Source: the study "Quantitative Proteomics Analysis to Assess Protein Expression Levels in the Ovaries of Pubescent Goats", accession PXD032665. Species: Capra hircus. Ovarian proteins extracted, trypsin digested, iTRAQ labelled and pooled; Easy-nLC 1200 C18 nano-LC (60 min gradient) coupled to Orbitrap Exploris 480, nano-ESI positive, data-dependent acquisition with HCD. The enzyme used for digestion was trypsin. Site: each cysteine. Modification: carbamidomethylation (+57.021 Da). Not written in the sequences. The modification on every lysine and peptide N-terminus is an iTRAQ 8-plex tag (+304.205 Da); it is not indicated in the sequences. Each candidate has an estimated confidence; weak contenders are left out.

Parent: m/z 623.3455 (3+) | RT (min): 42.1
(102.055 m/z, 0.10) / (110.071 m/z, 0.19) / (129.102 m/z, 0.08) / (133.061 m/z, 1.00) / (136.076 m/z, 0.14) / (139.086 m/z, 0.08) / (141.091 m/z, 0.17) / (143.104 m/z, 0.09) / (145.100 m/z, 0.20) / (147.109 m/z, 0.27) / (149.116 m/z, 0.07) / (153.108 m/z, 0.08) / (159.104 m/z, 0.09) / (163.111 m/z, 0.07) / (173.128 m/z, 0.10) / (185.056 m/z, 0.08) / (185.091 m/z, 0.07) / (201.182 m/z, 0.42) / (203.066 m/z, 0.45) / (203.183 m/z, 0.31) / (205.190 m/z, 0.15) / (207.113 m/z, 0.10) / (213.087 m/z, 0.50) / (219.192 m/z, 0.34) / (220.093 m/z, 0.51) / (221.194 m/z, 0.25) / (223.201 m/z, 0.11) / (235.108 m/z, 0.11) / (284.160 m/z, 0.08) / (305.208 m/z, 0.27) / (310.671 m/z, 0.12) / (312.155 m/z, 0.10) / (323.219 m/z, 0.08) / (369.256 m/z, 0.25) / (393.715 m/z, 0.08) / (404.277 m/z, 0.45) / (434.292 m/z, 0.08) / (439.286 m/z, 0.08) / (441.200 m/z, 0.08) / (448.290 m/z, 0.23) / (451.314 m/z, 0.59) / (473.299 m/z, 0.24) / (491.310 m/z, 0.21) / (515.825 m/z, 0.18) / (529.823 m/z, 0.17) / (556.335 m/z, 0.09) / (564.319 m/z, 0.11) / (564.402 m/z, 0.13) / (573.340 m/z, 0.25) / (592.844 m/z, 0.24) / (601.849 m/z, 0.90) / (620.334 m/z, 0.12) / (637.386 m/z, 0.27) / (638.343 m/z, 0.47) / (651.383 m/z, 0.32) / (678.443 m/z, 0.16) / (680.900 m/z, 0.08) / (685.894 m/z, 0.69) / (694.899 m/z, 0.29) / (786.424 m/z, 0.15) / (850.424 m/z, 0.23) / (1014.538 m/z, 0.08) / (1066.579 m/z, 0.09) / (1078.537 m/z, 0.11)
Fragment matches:
133.061 → y1 +N
220.093 → y2 +S
369.256 → b1²⁺ +K
448.290 → b3²⁺ +AS
529.823 → b4²⁺ +Y
573.340 → b5²⁺ +S
601.849 → b6²⁺ +G
651.383 → b7²⁺ +V
694.899 → b8²⁺ +S
203.066 → y2-NH3
439.286 → b3-H2O²⁺
592.844 → b6-H2O²⁺
685.894 → b8-H2O²⁺
136.076 → Imm-Y
305.208 → cleaved tag
Plausible peptides:
  KASYSGVSLFSN, 99%
Modified residues: only the fixed ones | Formula: C70[13C]14H134N20[15N]2O25 | Precursor error: -8.2 ppm | Protein match: Decorin (DCN, A0A452F311) | Protein positions: 322-333 | Measured neutral mass: 1867.015 Da | Termini: one end was not made by the enzyme